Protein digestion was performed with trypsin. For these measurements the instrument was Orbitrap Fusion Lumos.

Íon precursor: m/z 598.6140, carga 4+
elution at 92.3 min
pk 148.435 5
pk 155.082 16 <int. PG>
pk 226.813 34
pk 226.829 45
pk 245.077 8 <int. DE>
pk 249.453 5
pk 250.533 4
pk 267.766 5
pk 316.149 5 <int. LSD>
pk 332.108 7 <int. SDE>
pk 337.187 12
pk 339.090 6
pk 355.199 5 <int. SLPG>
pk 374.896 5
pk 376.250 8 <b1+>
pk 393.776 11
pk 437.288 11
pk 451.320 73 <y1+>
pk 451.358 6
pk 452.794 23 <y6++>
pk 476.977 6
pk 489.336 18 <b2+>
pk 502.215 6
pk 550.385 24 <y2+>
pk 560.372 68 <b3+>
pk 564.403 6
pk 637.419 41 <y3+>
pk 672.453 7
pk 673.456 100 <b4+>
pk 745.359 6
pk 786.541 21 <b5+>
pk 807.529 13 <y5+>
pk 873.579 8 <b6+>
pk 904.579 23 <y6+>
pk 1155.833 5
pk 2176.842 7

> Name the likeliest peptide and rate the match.
[TMTpro]-ALALLSDEGLSLPGISVK[TMTpro] [99%]

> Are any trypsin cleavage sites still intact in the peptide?
No missed cleavages.